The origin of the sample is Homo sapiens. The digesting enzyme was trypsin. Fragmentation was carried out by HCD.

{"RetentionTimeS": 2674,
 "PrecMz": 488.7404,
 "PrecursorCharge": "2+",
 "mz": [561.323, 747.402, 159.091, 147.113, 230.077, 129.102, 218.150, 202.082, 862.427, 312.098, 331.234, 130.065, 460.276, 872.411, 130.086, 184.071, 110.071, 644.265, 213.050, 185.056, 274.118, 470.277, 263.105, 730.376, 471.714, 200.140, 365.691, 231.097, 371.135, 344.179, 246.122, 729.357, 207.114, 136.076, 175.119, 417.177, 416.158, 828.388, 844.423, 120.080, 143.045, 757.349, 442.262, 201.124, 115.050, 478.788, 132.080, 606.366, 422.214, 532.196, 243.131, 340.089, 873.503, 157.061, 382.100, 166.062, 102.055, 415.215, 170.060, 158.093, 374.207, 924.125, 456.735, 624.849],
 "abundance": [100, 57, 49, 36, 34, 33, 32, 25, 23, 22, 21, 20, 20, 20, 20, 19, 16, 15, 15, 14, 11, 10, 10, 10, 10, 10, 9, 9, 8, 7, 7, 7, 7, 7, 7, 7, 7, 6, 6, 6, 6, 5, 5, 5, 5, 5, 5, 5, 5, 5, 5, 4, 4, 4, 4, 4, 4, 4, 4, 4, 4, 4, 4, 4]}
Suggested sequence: NDWTELAK 99%
Modified residues: none | Calculated mass: 975.4662 Da | Precursor mass error: +0.1 ppm | Intensity explained: 64% | From protein: Dihydropyrimidine dehydrogenase [NADP(+)] (DPYD, Q12882) | Location: 648-655 | Protein's organism: Homo sapiens | Order not shown by the fragments: none
Assignments: 102.055 = imm(E); 129.102 = y1-H2O+; 130.086 = y1-NH3+; 147.113 = y1+; 159.091 = imm(W); 200.140 = y2-H2O+; 201.124 = y2-NH3+; 202.082 = a2+; 213.050 = b2-NH3+; 218.150 = y2+; 230.077 = b2+; 231.097 = internal-TE; 331.234 = y3+; 344.179 = internal-TEL; 365.691 = y6-NH3++; 374.207 = y6++; 415.215 = internal-TELA; 416.158 = b3+; 417.177 = internal-WTE; 442.262 = y4-H2O+; 460.276 = y4+; 561.323 = y5+; 730.376 = y6-NH3+; 747.402 = y6+; 844.423 = y7-H2O+; 862.427 = y7+